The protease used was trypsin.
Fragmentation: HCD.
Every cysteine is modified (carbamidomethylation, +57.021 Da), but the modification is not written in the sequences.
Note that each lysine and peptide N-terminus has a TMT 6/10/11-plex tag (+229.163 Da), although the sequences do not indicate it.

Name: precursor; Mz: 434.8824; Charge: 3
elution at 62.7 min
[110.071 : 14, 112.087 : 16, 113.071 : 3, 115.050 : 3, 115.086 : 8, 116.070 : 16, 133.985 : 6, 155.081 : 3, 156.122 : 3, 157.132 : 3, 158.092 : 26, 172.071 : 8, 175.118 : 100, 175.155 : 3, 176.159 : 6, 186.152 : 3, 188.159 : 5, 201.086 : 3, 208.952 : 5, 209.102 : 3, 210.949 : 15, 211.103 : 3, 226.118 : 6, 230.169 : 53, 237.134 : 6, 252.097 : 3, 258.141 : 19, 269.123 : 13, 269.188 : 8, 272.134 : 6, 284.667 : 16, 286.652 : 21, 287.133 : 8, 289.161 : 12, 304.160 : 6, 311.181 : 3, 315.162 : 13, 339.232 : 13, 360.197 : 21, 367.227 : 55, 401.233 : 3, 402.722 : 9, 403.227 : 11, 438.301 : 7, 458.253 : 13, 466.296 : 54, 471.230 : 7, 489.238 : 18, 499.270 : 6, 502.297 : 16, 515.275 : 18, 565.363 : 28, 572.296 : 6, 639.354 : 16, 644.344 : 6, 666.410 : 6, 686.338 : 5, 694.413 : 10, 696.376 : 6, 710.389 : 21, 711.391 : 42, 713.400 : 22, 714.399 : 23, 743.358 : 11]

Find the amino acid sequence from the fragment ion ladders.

The precursor at m/z 434.8824 with charge 3+ has a neutral mass of 1301.625 Da.

y series (read from the C-terminus; start 19.018, water plus a proton):
y1 175.118: +156.100 = R
y? 289.161: +114.043 = tentatively N, or G + G
y? 360.197: +71.036 = A
y? 489.238: +129.041 = E
Step from the final y ion to the whole peptide (MH+): 813.39 = a stretch that the mass alone does not identify

b series | from N-terminus | start H+ (1.007):
b? 401.233: +400.226 = maybe G + N, after taking off the terminal +229.16; order not shown
b? 458.253: +57.020 = G
b? 515.275: +57.022 = G
b? 572.296: +57.021 = G
b? 686.338: +114.042 = tentatively N, or G + G
b? 743.358: +57.020 = G

Across the two ladders, b 743.358 to the complement of y 489.238: 71.04 = A

That gives (400.226 Da)GGG(114.042 Da)GAEA(114.043 Da)R; these steps do not settle the rest.

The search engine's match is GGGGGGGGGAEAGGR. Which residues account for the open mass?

The gap of 400.226 is (+229.16)-GGG, calculated 400.227.
The gap of 114.042 is GG, calculated 114.043.
The gap of 114.043 is GG, calculated 114.043.
The whole peptide comes to 1301.628 Da, against 1301.625 measured.

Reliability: almost certain
Interpreted peaks: 175.118 = y1; 289.161 = y3; 360.197 = y4; 489.238 = y5; 401.233 = b3; 458.253 = b4; 515.275 = b5; 572.296 = b6; 686.338 = b8; 743.358 = b9; 158.092 = y1-NH3; 272.134 = y3-NH3; 471.230 = y5-H2O; 172.071 = GGG internal; 112.087 = immonium R-NH3; 230.169 = cleaved tag